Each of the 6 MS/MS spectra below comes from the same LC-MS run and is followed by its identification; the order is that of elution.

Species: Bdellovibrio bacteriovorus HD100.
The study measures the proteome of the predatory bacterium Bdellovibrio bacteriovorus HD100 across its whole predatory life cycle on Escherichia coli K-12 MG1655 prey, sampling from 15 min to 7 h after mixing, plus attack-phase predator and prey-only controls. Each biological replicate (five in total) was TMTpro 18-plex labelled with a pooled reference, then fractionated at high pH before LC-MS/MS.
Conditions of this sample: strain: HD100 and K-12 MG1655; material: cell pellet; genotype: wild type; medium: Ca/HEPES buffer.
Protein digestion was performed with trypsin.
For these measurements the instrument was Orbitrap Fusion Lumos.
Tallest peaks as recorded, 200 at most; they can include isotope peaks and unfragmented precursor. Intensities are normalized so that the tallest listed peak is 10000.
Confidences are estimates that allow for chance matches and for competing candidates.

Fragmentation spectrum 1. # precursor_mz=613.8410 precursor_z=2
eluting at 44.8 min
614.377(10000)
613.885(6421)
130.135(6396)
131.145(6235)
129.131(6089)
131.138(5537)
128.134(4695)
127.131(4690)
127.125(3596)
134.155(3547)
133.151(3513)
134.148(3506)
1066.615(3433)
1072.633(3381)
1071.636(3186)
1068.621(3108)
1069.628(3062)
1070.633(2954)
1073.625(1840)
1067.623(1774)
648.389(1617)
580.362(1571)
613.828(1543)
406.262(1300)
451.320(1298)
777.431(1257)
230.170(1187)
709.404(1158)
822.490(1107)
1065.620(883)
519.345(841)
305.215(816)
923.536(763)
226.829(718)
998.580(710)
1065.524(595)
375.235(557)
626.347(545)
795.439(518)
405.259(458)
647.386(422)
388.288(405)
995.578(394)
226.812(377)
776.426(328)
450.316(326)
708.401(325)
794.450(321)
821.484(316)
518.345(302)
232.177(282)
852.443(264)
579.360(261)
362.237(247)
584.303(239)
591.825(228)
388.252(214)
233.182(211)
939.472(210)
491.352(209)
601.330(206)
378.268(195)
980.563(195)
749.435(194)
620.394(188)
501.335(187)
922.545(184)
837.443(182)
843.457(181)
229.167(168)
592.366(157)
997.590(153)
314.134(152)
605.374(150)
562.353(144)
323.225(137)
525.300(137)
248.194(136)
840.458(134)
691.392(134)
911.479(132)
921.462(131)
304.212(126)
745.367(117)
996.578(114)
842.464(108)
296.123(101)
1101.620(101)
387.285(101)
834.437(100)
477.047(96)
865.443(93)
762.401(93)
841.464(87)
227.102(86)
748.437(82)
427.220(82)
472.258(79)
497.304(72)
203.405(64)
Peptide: [TMTpro]-GYTPESIR [90%]
Peak annotations: tag reporter = 130.135, tag reporter = 131.145, tag reporter = 129.131, tag reporter = 131.138, tag reporter = 128.134, tag reporter = 127.131, tag reporter = 127.125, tag reporter = 134.155, tag reporter = 133.151, tag reporter = 134.148, intact tag = 305.215, y3 = 375.235, b3 = 626.347, b5 = 852.443, b1 = 362.237, y5-NH3 = 584.303, b6 = 939.472, y5 = 601.330, b2 = 525.300, a6 = 911.479, b6-H2O = 921.462, b5-H2O = 834.437, y7 = 865.443, a2 = 497.304

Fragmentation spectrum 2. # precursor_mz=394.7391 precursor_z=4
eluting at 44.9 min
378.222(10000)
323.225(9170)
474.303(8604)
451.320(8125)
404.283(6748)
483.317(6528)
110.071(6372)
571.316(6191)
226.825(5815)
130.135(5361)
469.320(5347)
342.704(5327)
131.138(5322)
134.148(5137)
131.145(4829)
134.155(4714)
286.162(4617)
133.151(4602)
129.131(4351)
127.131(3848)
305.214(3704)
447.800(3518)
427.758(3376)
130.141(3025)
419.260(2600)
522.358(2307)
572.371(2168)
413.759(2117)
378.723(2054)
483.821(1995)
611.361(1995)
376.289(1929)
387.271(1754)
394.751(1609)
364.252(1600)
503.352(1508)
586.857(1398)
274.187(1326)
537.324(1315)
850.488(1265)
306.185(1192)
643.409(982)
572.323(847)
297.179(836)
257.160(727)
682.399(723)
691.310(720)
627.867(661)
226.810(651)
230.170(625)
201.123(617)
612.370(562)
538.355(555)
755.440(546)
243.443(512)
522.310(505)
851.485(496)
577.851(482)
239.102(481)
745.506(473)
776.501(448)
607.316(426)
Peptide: [TMTpro]-EHIAVAEAK[TMTpro] [99%]
Peak annotations: b4++ = 378.222, y1 = 451.320, imm H = 110.071, b2 = 571.316, tag reporter = 130.135, b3++ = 342.704, tag reporter = 131.138, tag reporter = 134.148, tag reporter = 131.145, tag reporter = 134.155, b2++ = 286.162, tag reporter = 133.151, tag reporter = 129.131, tag reporter = 127.131, intact tag = 305.214, b5++ = 427.758, tag reporter = 130.141, y2 = 522.358, b4++ isotope = 378.723, b2 isotope = 572.323, b4 = 755.440

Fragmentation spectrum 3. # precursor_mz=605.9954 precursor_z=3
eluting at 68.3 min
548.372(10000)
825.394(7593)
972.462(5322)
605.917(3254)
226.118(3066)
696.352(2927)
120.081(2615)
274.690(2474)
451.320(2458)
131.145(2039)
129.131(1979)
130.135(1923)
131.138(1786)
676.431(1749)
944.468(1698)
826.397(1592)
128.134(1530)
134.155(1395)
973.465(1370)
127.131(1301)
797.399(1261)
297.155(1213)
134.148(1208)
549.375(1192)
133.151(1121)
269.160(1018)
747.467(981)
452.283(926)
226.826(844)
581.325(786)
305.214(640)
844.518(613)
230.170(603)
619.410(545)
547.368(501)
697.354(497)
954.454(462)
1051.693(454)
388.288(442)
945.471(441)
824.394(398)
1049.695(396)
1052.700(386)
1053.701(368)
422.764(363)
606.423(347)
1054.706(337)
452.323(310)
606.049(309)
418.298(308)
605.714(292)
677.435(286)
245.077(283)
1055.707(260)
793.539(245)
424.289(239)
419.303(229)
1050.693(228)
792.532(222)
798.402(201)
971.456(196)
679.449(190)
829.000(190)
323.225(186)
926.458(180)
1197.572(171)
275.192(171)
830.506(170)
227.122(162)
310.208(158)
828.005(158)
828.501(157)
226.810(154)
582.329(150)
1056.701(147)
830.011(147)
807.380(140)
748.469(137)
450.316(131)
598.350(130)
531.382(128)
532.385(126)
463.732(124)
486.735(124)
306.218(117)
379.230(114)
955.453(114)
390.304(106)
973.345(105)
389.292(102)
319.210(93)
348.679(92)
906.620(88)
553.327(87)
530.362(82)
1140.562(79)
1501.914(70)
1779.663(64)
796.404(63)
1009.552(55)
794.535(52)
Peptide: [TMTpro]-FEDEFPAGAPK[TMTpro] [99%]
Peak annotations: y2 = 548.372, b4 = 825.394, b5 = 972.462, PAG internal = 226.118, b3 = 696.352, imm F = 120.081, y2++ = 274.690, y1 = 451.320, tag reporter = 131.145, tag reporter = 129.131, tag reporter = 130.135, tag reporter = 131.138, y4 = 676.431, a5 = 944.468, b4 isotope = 826.397, tag reporter = 128.134, tag reporter = 134.155, b5 isotope = 973.465, tag reporter = 127.131, a4 = 797.399, PAGA internal = 297.155, tag reporter = 134.148, y2 isotope = 549.375, tag reporter = 133.151, y5 = 747.467, b1 = 452.283, b2 = 581.325, intact tag = 305.214, y6 = 844.518, y3 = 619.410, b3 isotope = 697.354, b5-H2O = 954.454, a5 isotope = 945.471, y6++ = 422.764, y1 isotope = 452.323, y4 isotope = 677.435, ED internal = 245.077, a1 = 424.289, a4 isotope = 798.402, b8 = 1197.572, y2++ isotope = 275.192, PAG internal isotope = 227.122, y3++ = 310.208, b2 isotope = 582.329, b4-H2O = 807.380, y5 isotope = 748.469, intact tag isotope = 306.218, b5-H2O isotope = 955.453, a2 = 553.327, y2-H2O = 530.362, b7 = 1140.562

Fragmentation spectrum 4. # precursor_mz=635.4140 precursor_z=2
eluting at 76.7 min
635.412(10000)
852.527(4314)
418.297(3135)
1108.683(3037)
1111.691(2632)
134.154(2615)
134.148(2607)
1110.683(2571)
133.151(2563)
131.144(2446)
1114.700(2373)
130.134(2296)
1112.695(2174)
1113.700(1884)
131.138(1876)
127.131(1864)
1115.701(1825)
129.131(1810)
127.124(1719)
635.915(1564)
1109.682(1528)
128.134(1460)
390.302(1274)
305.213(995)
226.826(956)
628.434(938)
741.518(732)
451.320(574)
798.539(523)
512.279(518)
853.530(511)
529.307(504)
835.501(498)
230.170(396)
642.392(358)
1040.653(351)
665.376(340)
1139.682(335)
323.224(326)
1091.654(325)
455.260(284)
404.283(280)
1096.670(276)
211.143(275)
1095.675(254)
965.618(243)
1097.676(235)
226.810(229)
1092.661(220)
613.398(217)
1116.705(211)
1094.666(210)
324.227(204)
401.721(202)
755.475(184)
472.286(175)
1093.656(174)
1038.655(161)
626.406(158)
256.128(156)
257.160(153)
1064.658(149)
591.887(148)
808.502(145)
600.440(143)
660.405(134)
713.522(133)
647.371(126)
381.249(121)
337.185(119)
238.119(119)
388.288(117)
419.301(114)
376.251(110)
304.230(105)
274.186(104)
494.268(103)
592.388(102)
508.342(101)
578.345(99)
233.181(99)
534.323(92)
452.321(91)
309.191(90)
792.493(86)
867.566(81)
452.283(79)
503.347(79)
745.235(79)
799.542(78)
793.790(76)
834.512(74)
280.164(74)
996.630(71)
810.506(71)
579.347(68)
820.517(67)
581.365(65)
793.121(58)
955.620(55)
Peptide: [TMTpro]-LPLIGPTVR [99%]
Peak annotations: parent++ = 635.412, y8 = 852.527, b1 = 418.297, tag reporter = 134.154, tag reporter = 134.148, tag reporter = 133.151, tag reporter = 131.144, tag reporter = 130.134, tag reporter = 131.138, tag reporter = 127.131, tag reporter = 129.131, tag reporter = 127.124, parent++ isotope = 635.915, tag reporter = 128.134, a1 = 390.302, intact tag = 305.213, b3 = 628.434, b4 = 741.518, b5 = 798.539, y5-NH3 = 512.279, y8 isotope = 853.530, y5 = 529.307, y8-NH3 = 835.501, y6 = 642.392, y4-NH3 = 455.260, PL internal = 211.143, PLI internal = 324.227, y7 = 755.475, y4 = 472.286, parent-H2O++ = 626.406, GPT internal = 256.128, y2-NH3 = 257.160, a3 = 600.440, a4 = 713.522, PLIG internal = 381.249, GPT-H2O internal = 238.119, b1 isotope = 419.301, y2 = 274.186, b5 isotope = 799.542, y8-H2O = 834.512, b7 = 996.630, PLIGPT internal = 579.347

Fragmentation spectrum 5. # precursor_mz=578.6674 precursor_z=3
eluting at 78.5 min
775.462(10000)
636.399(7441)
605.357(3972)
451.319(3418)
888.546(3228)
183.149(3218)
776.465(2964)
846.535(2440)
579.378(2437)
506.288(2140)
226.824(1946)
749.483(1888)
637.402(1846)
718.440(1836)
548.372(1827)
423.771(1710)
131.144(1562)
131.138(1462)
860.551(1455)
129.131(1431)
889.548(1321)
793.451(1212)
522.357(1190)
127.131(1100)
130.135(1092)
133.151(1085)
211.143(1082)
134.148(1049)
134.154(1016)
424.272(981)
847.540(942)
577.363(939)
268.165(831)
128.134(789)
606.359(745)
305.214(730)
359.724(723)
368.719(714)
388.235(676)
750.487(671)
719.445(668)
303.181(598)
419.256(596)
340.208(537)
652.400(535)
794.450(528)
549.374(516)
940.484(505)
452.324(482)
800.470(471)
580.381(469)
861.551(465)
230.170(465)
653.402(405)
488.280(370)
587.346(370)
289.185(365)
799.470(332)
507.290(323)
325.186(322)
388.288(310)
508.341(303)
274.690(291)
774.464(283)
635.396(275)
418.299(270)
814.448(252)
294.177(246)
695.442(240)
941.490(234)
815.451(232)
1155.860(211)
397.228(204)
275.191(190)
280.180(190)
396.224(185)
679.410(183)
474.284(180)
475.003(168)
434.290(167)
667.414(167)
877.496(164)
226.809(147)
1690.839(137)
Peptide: [TMTpro]-LGFGGGM[Oxidation]VFPK[TMTpro] [90%]
Peak annotations: y1 = 451.319, y2 = 548.372, tag reporter = 131.144, tag reporter = 131.138, tag reporter = 129.131, b6 = 793.451, tag reporter = 127.131, tag reporter = 130.135, tag reporter = 133.151, tag reporter = 134.148, tag reporter = 134.154, tag reporter = 128.134, intact tag = 305.214, b6 isotope = 794.450, y2 isotope = 549.374, b7 = 940.484, y1 isotope = 452.324, y2++ = 274.690, b1 = 418.299, y3 = 695.442, b7 isotope = 941.490, y2++ isotope = 275.191, b4 = 679.410, y1-NH3 = 434.290
Likely interfering peptide: [TMTpro]-NSVLGLPLGGAK[TMTpro], charge 3, m/z 578.70; its peaks: b2 = 506.288, y2 = 522.357, y3 = 579.378, b3 = 605.357, y4 = 636.399, b4 = 718.440, y5 = 749.483, b5 = 775.462, y6 = 846.535, b6 = 888.546

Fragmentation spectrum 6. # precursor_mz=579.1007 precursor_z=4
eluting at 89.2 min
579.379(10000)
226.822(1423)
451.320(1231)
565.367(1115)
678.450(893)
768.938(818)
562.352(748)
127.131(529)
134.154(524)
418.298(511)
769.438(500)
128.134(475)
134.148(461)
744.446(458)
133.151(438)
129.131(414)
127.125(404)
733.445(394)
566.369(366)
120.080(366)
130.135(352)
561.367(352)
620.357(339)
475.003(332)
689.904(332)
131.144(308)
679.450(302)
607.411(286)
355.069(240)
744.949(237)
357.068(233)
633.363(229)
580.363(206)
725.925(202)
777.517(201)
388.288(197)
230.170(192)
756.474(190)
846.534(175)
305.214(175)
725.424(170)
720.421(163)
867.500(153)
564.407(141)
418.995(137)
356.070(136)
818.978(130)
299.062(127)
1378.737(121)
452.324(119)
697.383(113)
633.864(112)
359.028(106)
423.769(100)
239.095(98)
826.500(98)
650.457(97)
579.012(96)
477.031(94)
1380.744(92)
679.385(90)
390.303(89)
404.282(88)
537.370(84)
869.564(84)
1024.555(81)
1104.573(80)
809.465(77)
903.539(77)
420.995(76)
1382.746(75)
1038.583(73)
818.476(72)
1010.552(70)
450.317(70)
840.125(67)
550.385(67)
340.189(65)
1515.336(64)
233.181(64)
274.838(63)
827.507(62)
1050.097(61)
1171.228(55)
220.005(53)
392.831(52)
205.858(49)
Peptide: [TMTpro]-LFLVSAIARPDVFEK[TMTpro] [99%]
Peak annotations: y1 = 451.320, b2 = 565.367, b3 = 678.450, y11++ = 768.938, y2-H2O = 562.352, tag reporter = 127.131, tag reporter = 134.154, b1 = 418.298, y11++ isotope = 769.438, tag reporter = 128.134, tag reporter = 134.148, b11++ = 744.446, tag reporter = 133.151, tag reporter = 129.131, tag reporter = 127.125, b2 isotope = 566.369, imm F = 120.080, tag reporter = 130.135, y9++ = 689.904, tag reporter = 131.144, b3 isotope = 679.450, b11++ isotope = 744.949, y8++ = 633.363, y10++ isotope = 725.925, b4 = 777.517, b5-H2O = 846.534, intact tag = 305.214, y10++ = 725.424, y12++ isotope = 818.978, y1 isotope = 452.324, y8++ isotope = 633.864, y4 = 826.500, a3 = 650.457, a1 = 390.303, a2 = 537.370, y4-NH3 = 809.465, y6 = 1038.583, y12++ = 818.476, y4 isotope = 827.507